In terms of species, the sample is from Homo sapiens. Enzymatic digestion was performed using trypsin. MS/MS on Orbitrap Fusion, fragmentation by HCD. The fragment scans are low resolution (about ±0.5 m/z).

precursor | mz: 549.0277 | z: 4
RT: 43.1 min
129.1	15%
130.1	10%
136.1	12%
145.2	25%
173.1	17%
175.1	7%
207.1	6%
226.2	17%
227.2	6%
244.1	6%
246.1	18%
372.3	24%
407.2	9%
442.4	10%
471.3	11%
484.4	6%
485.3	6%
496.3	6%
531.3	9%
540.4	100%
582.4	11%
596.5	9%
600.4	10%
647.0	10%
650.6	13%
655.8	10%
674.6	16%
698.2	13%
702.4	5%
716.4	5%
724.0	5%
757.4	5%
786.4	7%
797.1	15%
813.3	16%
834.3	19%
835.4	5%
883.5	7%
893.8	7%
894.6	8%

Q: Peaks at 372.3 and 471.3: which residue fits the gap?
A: Observed 99.0, residue mass 99.1, matched to valine (V).

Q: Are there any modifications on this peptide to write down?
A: None.

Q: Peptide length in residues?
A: 19 residues in total.

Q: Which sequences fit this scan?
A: TAAYGHFGRDSFPWEVPKK [99%]

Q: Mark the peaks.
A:
129.1	y1-H2O
136.1	imm(Y)
145.2	a2
173.1	b2
226.2	b3-H2O
244.1	b3
372.3	y3
407.2	b4
442.4	y7++
471.3	y4
582.4	b11++ or y5-H2O
596.5	y15+++
600.4	y5
647.0	b12-H2O++
655.8	b12++
674.6	y17+++
698.2	y18+++
786.4	y6
797.1	y13++
883.5	y7
893.8	y15++

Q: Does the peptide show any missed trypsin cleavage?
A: Yes: after R9 and K18 (2 in all).